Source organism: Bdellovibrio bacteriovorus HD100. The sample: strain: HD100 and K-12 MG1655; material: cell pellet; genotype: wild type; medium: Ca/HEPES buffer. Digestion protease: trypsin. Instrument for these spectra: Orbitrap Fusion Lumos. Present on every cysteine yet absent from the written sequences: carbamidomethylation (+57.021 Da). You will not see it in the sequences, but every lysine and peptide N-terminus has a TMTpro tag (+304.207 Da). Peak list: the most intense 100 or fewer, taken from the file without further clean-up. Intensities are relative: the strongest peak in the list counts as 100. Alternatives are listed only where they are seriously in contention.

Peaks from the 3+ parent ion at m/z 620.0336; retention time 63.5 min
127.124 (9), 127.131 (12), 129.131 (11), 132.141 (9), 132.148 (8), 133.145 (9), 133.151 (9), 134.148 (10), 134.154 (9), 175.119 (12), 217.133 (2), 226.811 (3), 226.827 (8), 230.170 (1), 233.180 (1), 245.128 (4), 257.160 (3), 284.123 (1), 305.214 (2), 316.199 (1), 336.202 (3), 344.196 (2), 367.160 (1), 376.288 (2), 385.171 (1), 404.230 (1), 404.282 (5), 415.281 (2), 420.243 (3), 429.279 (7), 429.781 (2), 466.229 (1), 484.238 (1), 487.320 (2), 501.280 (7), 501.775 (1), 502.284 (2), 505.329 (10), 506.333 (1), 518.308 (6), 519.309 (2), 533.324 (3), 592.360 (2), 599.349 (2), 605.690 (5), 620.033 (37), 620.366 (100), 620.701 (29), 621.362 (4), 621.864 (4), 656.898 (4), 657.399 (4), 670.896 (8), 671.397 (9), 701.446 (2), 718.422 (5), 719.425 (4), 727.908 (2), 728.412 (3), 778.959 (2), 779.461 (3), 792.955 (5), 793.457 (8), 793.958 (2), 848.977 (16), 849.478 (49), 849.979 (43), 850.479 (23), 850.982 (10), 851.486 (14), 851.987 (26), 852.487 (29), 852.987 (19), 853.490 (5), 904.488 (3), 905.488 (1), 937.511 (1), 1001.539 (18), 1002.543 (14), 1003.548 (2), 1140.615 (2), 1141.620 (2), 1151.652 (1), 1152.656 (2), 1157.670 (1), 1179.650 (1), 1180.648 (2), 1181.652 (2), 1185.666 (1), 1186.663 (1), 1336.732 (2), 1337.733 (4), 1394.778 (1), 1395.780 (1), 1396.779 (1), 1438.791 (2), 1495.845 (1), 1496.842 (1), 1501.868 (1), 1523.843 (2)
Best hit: VTPVRPGETVPFVR, secure
Modified residues: only the fixed ones
Formula: C79[13C]7H141N21[15N]2O22
Backbone bonds with an ion: 9 of 13
Measured neutral mass: 1857.079 Da
Residues the ladder does not order: P3-V4, G7-E8, T9-V10, P11-F12
Ion assignments: y_1 (175.119), y_4 (518.308), y_6 (718.422), y_8 (904.488), y_9 (1001.539), y_13^2 (727.908), b_1 (404.282), b_2 (505.329), b_4 (701.446), b_5^2 (429.279), b_10^2 (670.896), b_12^2 (792.955), y_2-NH3 (257.160), y_3-NH3 (404.230), y_10-NH3 (1140.615), y_12-NH3 (1336.732), b_2-H2O (487.320), a_1 (376.288), parent^3 (620.033), internal-PGE (284.123), internal-VPF (344.196), internal-PGET (385.171), internal-PGETV (484.238), intact tag (305.214), tag reporter (127.124), tag reporter (127.131), tag reporter (129.131), tag reporter (132.141), tag reporter (132.148), tag reporter (133.145), tag reporter (133.151), tag reporter (134.148), tag reporter (134.154), b_5^2 M+1 (429.781), b_2 M+1 (506.333), y_4 M+1 (519.309), b_10^2 M+1 (671.397), y_6 M+1 (719.425), y_13^2 M+1 (728.412), b_12^2 M+1 (793.457), b_12^2 M+2 (793.958), y_8 M+1 (905.488), y_9 M+1 (1002.543), y_9 M+2 (1003.548), y_10-NH3 M+1 (1141.620), y_12-NH3 M+1 (1337.733)